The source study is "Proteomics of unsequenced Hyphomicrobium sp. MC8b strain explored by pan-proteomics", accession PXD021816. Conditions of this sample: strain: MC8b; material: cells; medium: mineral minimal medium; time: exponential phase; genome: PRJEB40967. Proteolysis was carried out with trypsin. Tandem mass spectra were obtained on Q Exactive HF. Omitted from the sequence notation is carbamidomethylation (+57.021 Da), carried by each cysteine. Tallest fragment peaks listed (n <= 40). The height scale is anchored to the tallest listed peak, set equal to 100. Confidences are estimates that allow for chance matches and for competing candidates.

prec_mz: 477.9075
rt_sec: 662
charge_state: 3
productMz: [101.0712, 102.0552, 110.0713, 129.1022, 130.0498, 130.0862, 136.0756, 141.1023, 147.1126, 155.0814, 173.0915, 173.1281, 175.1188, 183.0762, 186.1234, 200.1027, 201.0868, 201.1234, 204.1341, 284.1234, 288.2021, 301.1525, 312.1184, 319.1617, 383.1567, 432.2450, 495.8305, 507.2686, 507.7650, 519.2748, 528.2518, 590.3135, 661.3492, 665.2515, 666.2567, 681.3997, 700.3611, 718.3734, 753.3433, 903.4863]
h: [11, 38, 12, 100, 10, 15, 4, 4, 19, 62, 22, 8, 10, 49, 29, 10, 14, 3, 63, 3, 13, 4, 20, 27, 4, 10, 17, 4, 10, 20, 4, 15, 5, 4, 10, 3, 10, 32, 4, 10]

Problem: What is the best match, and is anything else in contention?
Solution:
1. EAEAQGKGAASLDGK (prob. 0.99)

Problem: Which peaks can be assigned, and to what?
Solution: 101.07 -> immonium Q; 102.06 -> a1; 129.10 -> y1-H2O; 130.09 -> y1-NH3; 147.11 -> y1; 173.09 -> a2; 173.13 -> internal SL-CO; 183.08 -> b2-H2O; 186.12 -> y2-H2O; 200.10 -> internal AQ; 201.09 -> b2; 201.12 -> internal SL; 204.13 -> y2; 301.15 -> y3-H2O; 312.12 -> b3-H2O; 319.16 -> y3; 383.16 -> b4-H2O; 432.25 -> y4; 507.27 -> y11-H2O²⁺; 507.77 -> y11-NH3²⁺; 519.27 -> y5; 590.31 -> y6; 661.35 -> y7; 700.36 -> y8-H2O; 718.37 -> y8; 903.49 -> y10